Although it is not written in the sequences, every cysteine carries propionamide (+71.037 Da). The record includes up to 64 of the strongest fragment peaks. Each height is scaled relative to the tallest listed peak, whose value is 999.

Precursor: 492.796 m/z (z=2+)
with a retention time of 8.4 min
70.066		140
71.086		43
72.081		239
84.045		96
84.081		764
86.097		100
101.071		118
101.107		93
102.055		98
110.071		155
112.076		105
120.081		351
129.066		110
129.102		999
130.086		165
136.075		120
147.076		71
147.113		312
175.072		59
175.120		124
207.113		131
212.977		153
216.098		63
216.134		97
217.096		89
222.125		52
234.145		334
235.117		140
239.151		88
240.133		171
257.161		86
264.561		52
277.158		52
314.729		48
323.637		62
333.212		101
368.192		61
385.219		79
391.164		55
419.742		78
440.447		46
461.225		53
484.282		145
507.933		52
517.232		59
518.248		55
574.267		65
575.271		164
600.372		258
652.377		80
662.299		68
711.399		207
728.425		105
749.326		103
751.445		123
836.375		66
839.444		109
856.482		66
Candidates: {"KQQPAVVSK": "99%"}
Modified residues: none | Molecular formula: C43H77N13O13 | Source protein: Aminomethyltransferase, mitochondrial (AMT, P25285) | Residues: 377-385 | Measured neutral mass: 983.577 Da | Residues the ladder does not order: P4-A5
Matched peaks: y1 at 147.11, y2 at 234.15, y3 at 333.21, y6 at 600.37, y7 at 728.43, y8 at 856.48, b2 at 257.16, b3 at 385.22, b5(2+) at 277.16, b6 at 652.38, b7 at 751.45, b8(2+) at 419.74, y1-H2O at 129.10, y1-NH3 at 130.09, y2-H2O at 216.13, y7-NH3 at 711.40, b2-H2O at 239.15, b2-NH3 at 240.13, b3-NH3 at 368.19, a1 at 101.11, prec-NH3(2+) at 484.28, imm(P) at 70.07, imm(V) at 72.08, imm(Q-NH3) at 84.05, imm(K-NH3) at 84.08, imm(Q) at 101.07

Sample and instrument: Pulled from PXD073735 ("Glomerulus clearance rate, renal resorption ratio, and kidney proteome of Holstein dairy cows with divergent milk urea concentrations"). Material from Bos taurus was analysed. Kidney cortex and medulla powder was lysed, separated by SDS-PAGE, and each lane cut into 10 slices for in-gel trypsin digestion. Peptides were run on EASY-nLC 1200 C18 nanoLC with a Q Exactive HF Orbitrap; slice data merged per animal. Sample details: strain: German Holstein; material: kidney cortex and medulla; medium: total mixed ration, 15% crude protein. Proteins were cut into peptides with trypsin. MS instrument: Q Exactive HF.